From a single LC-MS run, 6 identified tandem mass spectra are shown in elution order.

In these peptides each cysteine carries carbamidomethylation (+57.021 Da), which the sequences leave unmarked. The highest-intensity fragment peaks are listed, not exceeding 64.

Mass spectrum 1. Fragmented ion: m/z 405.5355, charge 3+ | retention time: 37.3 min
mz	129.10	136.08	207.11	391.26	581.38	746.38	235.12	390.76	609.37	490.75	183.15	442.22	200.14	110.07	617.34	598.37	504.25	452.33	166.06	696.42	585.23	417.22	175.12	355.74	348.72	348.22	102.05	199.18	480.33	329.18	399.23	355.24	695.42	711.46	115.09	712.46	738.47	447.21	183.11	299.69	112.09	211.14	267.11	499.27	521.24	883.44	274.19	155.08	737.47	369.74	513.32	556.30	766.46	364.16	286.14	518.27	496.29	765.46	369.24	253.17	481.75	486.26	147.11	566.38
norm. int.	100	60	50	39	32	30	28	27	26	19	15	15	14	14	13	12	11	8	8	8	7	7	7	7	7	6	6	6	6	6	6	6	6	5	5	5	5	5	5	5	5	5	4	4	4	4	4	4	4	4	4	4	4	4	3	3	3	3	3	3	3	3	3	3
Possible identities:
1. AYPHELSGGQR, very high
Modified residues: none
Elemental formula: C52H79N17O17
Calculated monoisotopic mass: 1213.5840 Da
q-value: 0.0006
Annotated peaks: 102.05 = imm(E), 110.07 = imm(H), 112.09 = imm(R-NH3), 136.08 = imm(Y), 175.12 = y1, 207.11 = a2, 364.16 = int PHE, 417.22 = y4, 442.22 = y8^2, 490.75 = y9^2, 504.25 = y5, 617.34 = y6, 746.38 = y7, 883.44 = y8

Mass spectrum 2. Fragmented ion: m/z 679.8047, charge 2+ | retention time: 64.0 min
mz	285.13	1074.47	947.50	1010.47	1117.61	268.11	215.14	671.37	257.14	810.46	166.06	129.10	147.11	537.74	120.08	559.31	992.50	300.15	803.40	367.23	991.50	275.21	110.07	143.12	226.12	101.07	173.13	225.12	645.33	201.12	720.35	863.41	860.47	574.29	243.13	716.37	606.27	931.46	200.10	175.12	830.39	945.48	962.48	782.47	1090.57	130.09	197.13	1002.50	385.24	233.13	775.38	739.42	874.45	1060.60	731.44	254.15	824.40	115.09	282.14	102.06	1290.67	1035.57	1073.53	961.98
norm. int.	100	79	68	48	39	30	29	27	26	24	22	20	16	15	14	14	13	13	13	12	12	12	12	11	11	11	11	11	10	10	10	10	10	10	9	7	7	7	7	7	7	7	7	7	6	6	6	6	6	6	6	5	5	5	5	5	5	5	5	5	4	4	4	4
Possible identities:
1. FHPM(ox)FCGTAFK, high
Modified residues: oxidation on M4
Elemental formula: C63H87N15O15S2
Calculated monoisotopic mass: 1357.5947 Da
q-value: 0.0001
Annotated peaks: 110.07 = imm(H), 120.08 = imm(F), 129.10 = y1-H2O, 130.09 = y1-NH3, 147.11 = y1, 257.14 = a2, 285.13 = b2, 537.74 = y9^2, 606.27 = y10^2, 830.39 = y7, 1010.47 = y9-CH4SO, 1074.47 = y9
Probable second peptide in the scan: ELGISEDEVIKK (2+), giving 243.13 = b2, 275.21 = y2, 300.15 = b3, 860.47 = y7, 947.50 = y8, 1117.61 = y10

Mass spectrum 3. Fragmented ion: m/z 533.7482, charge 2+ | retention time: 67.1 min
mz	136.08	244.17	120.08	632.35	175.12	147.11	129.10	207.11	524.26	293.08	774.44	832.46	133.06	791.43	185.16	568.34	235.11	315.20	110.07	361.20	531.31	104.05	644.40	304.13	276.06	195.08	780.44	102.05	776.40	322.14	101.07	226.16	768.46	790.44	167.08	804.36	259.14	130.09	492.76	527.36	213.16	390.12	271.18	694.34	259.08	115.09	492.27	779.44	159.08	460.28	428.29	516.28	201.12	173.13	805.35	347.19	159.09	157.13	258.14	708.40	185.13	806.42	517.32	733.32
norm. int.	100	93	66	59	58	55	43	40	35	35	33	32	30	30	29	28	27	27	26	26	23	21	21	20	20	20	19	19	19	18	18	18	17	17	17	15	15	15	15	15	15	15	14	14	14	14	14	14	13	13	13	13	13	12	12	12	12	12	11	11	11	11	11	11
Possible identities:
1. DCM(ox)LAALEK, high
Modified residues: oxidation on M3
Elemental formula: C43H75N11O16S2
Calculated monoisotopic mass: 1065.4835 Da
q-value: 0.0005
Annotated peaks: 102.05 = imm(E), 104.05 = imm(M), 129.10 = y1-H2O, 130.09 = y1-NH3, 147.11 = y1, 258.14 = y2-H2O, 460.28 = y4, 531.31 = y5, 644.40 = y6, 791.43 = y7

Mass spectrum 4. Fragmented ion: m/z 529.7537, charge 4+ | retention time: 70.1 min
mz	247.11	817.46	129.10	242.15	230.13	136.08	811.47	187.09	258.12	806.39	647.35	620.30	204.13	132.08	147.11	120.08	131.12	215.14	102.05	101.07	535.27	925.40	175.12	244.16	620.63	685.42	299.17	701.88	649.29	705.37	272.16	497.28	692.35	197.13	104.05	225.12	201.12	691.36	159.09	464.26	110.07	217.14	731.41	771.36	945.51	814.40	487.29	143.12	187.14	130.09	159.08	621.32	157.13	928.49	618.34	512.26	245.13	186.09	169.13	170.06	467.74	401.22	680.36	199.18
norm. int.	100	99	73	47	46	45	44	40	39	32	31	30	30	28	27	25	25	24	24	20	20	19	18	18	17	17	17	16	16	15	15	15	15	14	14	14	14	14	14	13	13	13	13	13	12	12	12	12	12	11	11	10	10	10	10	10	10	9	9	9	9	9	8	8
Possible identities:
1. AWVDRYDFEKDGVTTEGK, high
Modified residues: none
Elemental formula: C94H138N24O32
Calculated monoisotopic mass: 2114.9909 Da
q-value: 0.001
Annotated peaks: 102.05 = imm(E), 120.08 = imm(F), 129.10 = y1-H2O, 130.09 = y1-NH3, 136.08 = imm(Y), 147.11 = y1, 159.09 = imm(W), 204.13 = y2, 230.13 = a2, 258.12 = b2, 467.74 = y9^2, 535.27 = y5, 620.30 = y16^3, 691.36 = y7, 806.39 = y8
Probable second peptide in the scan: IQGIGAGFAPK (2+), giving 242.15 = b2, 244.16 = y2, 299.17 = b3, 647.35 = y7, 817.46 = y9, 945.51 = y10

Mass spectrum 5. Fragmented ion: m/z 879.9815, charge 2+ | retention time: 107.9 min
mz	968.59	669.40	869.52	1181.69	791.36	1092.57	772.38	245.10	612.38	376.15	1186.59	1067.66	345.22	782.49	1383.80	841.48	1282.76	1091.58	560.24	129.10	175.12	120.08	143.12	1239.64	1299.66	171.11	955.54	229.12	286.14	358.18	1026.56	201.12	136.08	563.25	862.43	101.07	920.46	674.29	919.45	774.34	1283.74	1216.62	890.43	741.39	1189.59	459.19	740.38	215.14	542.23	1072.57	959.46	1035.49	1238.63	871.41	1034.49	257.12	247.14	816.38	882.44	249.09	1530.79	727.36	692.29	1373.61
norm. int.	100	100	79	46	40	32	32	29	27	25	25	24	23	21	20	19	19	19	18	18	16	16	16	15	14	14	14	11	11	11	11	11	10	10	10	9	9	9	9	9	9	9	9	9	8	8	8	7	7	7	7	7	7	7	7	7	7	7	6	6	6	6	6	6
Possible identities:
1. DIM(ox)TTNVVSIGPAVGIR, high
Modified residues: oxidation on M3
Elemental formula: C75H131N21O25S
Calculated monoisotopic mass: 1757.9346 Da
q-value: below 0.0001
Taxon: Rhizobium johnstonii
Annotated peaks: 143.12 = int IG-CO, 171.11 = int IG, 175.12 = y1, 201.12 = a2, 229.12 = b2, 249.09 = int M(ox)T, 345.22 = y3, 376.15 = b3, 459.19 = b4-H2O, 560.24 = b5-H2O, 612.38 = y6, 669.40 = y7, 674.29 = b6-H2O, 692.29 = b6, 727.36 = b7-CH4SO, 782.49 = y8, 791.36 = b7, 862.43 = a8, 869.52 = y9, 890.43 = b8, 959.46 = b9-H2O, 968.59 = y10, 1067.66 = y11, 1181.69 = y12, 1383.80 = y14

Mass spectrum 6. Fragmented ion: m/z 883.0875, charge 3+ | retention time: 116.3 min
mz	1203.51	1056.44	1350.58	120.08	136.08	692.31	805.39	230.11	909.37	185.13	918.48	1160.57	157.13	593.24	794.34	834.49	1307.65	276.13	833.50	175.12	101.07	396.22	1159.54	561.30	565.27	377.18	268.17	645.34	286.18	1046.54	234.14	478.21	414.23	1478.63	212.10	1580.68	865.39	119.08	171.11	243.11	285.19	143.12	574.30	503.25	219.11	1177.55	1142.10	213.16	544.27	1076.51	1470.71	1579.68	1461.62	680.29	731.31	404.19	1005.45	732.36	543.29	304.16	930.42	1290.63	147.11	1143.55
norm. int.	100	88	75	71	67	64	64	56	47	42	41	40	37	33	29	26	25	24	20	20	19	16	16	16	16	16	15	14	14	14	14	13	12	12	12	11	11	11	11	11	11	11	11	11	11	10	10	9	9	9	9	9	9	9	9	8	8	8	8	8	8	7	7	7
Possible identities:
1. AVFQQASSEGATYFNQLIVDDESK, very high
Modified residues: none
Elemental formula: C116H175N29O42
Calculated monoisotopic mass: 2646.2449 Da
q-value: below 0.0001
Taxon: Rhizobium johnstonii
Annotated peaks: 101.07 = imm(Q), 120.08 = imm(F), 136.08 = imm(Y), 143.12 = a2, 147.11 = y1, 171.11 = b2, 212.10 = int GAT-H2O, 230.11 = int GAT, 234.14 = y2, 404.19 = int FQQ, 478.21 = y4, 574.30 = b5, 593.24 = y5, 645.34 = b6, 692.31 = y6, 732.36 = b7, 805.39 = y7, 918.48 = y8, 930.42 = b9-H2O, 1005.45 = b10, 1046.54 = y9, 1076.51 = b11, 1143.55 = y10-NH3, 1159.54 = b12-H2O, 1160.57 = y10, 1177.55 = b12, 1290.63 = y11-NH3, 1307.65 = y11, 1470.71 = y12
Probable second peptide in the scan: ALTQFFFDNDNFER (2+), giving 175.12 = y1, 185.13 = b2, 286.18 = b3, 304.16 = y2, 414.23 = b4, 561.30 = b5, 565.27 = y4, 794.34 = y6, 909.37 = y7, 1056.44 = y8, 1203.51 = y9, 1350.58 = y10, 1478.63 = y11, 1579.68 = y12

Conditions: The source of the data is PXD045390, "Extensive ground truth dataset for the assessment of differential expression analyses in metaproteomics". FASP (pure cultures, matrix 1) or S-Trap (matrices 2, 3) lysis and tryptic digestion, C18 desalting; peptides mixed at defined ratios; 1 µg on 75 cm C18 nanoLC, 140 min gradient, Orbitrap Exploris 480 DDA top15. Proteins were subjected to digestion with trypsin. Fragmentation was carried out by HCD, with Orbitrap Exploris 480 as the instrument.